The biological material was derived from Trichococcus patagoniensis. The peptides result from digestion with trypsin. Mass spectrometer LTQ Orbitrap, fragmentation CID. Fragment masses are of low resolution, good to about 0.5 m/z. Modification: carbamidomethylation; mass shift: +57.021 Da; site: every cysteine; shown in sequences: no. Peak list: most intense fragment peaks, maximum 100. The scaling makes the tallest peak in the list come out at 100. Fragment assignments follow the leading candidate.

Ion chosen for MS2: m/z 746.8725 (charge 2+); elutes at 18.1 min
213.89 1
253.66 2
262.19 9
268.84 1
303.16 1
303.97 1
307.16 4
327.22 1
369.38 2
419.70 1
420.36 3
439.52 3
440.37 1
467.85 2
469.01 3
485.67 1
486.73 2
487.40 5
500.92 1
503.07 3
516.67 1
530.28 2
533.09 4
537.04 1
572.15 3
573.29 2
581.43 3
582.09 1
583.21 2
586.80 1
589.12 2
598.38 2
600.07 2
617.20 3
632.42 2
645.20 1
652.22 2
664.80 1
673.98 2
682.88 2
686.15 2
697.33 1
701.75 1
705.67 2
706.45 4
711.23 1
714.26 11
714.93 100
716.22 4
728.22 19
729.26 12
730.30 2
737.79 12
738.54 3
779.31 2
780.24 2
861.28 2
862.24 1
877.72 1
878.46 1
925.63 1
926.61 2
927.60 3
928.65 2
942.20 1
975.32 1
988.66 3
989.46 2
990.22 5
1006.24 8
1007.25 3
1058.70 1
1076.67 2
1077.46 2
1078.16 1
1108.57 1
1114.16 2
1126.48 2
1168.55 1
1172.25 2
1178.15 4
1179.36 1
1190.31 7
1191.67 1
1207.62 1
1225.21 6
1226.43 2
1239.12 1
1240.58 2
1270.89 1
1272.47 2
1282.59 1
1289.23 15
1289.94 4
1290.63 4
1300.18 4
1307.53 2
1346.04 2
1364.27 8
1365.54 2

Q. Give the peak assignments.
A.
y5+ 503.07
y7+ 779.31
y8++ 439.52
y9+ 1006.24
y12+ 1307.53
b7+ 714.26
b9+ 990.22
b11+ 1190.31
b12+ 1289.23
b5-H2O+ 469.01
p-H2O++ 737.79
y9+ iso1 1007.25

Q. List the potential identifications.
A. KGEGDQVM(ox)ESLVGK
Confidence: very high, 99%